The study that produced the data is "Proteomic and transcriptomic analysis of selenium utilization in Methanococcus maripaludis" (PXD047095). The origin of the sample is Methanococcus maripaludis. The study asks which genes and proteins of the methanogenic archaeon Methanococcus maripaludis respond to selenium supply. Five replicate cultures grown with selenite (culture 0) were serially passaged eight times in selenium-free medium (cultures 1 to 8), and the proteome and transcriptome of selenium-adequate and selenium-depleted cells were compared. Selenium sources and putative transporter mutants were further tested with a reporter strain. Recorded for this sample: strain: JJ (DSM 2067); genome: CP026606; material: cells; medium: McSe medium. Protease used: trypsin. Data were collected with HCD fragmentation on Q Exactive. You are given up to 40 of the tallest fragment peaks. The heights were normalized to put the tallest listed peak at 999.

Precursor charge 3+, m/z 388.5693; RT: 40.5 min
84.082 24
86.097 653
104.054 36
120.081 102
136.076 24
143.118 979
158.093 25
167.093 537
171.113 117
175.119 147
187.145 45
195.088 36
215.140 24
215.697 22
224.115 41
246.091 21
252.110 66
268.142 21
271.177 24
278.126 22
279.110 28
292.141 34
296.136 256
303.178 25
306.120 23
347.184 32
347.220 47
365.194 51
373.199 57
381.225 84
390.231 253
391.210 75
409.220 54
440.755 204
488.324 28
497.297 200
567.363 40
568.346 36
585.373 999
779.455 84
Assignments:
86.097 → imm(L/I)
143.118 → a2+
158.093 → y1-NH3+
171.113 → b2+
175.119 → y1+
187.145 → int. IT-CO
215.140 → int. IT
268.142 → int. TH[Carbamidomethyl]-CO
271.177 → y2-NH3+
278.126 → int. TH[Carbamidomethyl]-H2O
292.141 → int. H[Carbamidomethyl]P
296.136 → int. TH[Carbamidomethyl]
381.225 → y6-H2O++
390.231 → y6++
391.210 → int. ITH[Carbamidomethyl]-H2O
409.220 → int. ITH[Carbamidomethyl]
440.755 → y7++
488.324 → y4+
497.297 → y8++
567.363 → y5-H2O+
568.346 → y5-NH3+
585.373 → y5+
779.455 → y6+
Best match: GIITH[Carbamidomethyl]PTVLR
Assignment confidence: 90%
Alternative assignments: -
PTMs: carbamidomethylation on H5; Molecular formula: C52H90N16O14; Calculated mass: 1162.6822 Da; Cleavages seen: 6 of 9; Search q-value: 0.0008; Residues whose order the peaks leave open: G1-I2, T7-L9